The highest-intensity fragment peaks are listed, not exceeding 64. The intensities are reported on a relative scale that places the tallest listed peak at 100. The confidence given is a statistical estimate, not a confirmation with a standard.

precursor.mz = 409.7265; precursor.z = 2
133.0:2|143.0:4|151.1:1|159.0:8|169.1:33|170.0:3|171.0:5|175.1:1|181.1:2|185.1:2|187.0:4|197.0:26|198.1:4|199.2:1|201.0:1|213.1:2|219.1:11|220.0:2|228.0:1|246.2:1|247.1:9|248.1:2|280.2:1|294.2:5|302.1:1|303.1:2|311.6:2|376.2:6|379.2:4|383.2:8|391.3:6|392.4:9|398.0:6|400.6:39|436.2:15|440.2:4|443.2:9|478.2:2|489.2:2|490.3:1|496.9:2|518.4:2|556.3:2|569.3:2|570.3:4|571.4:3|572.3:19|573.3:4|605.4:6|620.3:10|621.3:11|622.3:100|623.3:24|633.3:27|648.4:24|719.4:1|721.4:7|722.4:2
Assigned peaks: [(379.2, "y4"), (436.2, "y5"), (219.1, "y5++"), (622.3, "y6"), (311.6, "y6++"), (721.4, "y7"), (197.0, "b2"), (383.2, "b3"), (440.2, "b4"), (247.1, "y2-H2O"), (605.4, "y6-NH3"), (169.1, "a2"), (400.6, "precursor-H2O++"), (159.0, "imm W"), (623.3, "y6 iso1"), (722.4, "y7 iso1")]
Candidate peptides: {"PVWGGGNK[+4.0251]": "secure"}
Precursor mass error: +0.0 ppm; Bond coverage: 4 of 7; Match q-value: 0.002; From protein: Cysteine and glycine-rich protein 2 (CSRP2, Q16527); Protein positions: 2-9; Neutral mass: 817.438 Da; Order taken from the database: G5-K8

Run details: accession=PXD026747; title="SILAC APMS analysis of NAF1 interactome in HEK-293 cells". Sample from Homo sapiens. The sample: strain: Flp-In T-REx 293; material: cells; time: 3 h induction. Peptides were generated by digestion with trypsin. Source instrument: LTQ Orbitrap Elite. Fragment m/z values are accurate only to about 0.5.